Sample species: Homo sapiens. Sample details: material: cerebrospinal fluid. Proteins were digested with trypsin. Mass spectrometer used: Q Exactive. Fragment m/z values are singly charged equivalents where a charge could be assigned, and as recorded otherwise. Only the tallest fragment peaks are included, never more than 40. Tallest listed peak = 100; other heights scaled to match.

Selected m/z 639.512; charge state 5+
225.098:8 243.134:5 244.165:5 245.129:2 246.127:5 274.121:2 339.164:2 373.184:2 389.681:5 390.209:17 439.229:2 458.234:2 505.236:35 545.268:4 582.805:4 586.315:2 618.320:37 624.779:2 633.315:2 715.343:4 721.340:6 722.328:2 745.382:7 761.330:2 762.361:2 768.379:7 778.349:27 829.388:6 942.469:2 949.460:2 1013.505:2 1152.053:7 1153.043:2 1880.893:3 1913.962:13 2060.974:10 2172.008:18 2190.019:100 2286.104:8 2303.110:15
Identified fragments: 390.209 = y(3) | 505.236 = y(4) | 618.320 = y(5) | 778.349 = y(6) | 389.681 = y(6)²⁺ | 225.098 = b(2) | 439.229 = b(4) | 715.343 = b(6) | 829.388 = b(7) | 942.469 = b(8) | 1013.505 = b(9) | 949.460 = b(16)²⁺ | 633.315 = b(16)³⁺ | 2060.974 = b(17) | 2190.019 = b(18) | 2303.110 = b(19) | 1152.053 = b(19)²⁺ | 768.379 = b(19)³⁺ | 373.184 = y(3)-NH3 | 761.330 = y(6)-NH3 | 1880.893 = b(16)-NH3 | 2172.008 = b(18)-H2O | 243.134 = int EL | 246.127 = int LC(+57.02)-CO | 274.121 = int LC(+57.02)
Likeliest peptide: HSTIFENLANK(+57.02)ADRDQYELLC(+57.02)LDNTR 0.40; else HSTIFENLANKAD(+57.02)RDQYELLC(+57.02)LDNTR 0.15; else HSTIFENLANKADRD(+57.02)QYELLC(+57.02)LDNTR 0.15